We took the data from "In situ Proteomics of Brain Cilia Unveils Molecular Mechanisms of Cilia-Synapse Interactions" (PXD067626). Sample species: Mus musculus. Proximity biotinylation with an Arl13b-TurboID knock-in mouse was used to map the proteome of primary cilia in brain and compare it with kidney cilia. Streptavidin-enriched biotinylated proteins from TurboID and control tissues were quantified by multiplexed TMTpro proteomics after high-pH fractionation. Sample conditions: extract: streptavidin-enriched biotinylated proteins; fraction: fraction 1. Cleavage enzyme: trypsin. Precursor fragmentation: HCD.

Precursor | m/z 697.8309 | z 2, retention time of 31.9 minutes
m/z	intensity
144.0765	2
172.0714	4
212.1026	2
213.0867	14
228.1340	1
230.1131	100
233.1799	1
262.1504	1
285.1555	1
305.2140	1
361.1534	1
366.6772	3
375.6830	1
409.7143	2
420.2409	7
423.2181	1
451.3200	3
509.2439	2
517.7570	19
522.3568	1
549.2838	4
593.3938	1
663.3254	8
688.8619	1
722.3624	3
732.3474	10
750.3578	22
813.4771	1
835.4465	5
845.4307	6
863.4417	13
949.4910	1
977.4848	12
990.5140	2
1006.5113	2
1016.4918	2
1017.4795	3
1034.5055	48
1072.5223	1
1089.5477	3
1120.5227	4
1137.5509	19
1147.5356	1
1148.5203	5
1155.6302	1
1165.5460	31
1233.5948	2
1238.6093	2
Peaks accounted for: 230.11 = y2 +PN | 361.15 = y3 +M | 420.24 = b1 +[TMTpro]-D | 549.28 = b2 +E | 663.33 = b3 +N | 750.36 = b4 +S | 863.44 = b5 +I | 977.48 = b6 +N | 1034.51 = b7 +G | 1165.55 = b8 +M | 212.10 = y2-H2O | 213.09 = y2-NH3 | 845.43 = b5-H2O | 1016.49 = b7-H2O | 1017.48 = b7-NH3 | 1147.54 = b8-H2O | 1148.52 = b8-NH3 | 722.36 = a4 | 835.45 = a5 | 949.49 = a6 | 1006.51 = a7 | 1137.55 = a8 | 144.08 = internal NG-CO | 172.07 = internal NG | 228.13 = internal IN | 285.16 = internal ING | 305.21 = intact tag
Candidate: [TMTpro]-DENSINGMPN
Conf.: 0.99
Other candidates: none
Modifications: a TMTpro tag on the N-terminus
Elemental formula: C50[13C]7H92N14[15N]2O22S
Error: +0.3 ppm
Matched intensity: 83%
Bond coverage: 8 of 9
Source protein: Glycogen debranching enzyme (Agl, F8VPN4)
Species: Mus musculus
Measured neutral mass: 1393.647 Da
Specificity: one end was not made by the enzyme